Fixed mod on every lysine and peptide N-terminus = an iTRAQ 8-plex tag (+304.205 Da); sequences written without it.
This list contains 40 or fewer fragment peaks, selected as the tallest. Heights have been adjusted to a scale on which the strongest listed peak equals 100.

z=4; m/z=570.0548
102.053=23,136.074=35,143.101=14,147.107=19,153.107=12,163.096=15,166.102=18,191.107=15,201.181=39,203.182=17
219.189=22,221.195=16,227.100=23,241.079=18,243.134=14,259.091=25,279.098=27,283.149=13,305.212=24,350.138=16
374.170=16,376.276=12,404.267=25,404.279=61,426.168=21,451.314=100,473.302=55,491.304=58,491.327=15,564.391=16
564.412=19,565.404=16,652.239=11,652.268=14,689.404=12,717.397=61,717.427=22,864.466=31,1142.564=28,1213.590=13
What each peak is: 451.31 (y1) | 564.41 (y2) | 404.28 (b1) | 491.30 (b2) | 717.40 (b4) | 864.47 (b5) | 1142.56 (b7) | 1213.59 (b8) | 473.30 (b2-H2O) | 376.28 (a1) | 689.40 (a4) | 227.10 (PE internal) | 241.08 (EE-H2O internal) | 243.13 (LE internal) | 259.09 (EE internal) | 374.17 (PEF internal) | 102.05 (imm E) | 136.07 (imm Y)
Proposed peptide: VSPEFYDALEEELK 99%
Chemical formula: C90[13C]14H161N21[15N]2O33
Calculated mass: 2276.2038 Da
Matched intensity: 60%
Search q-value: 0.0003
Taxon: Thermococcus eurythermalis
Order not shown by the fragments: P3-E4, Y6-D7, L9-E12

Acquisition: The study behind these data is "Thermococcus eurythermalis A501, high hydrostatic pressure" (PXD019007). The sample is from Thermococcus eurythermalis. Experimental condition: strain: A501; material: cells; medium: Thermococcales rich medium; genome: CP008887-CP008888. The digest was prepared with trypsin. Data were collected on TripleTOF 5600.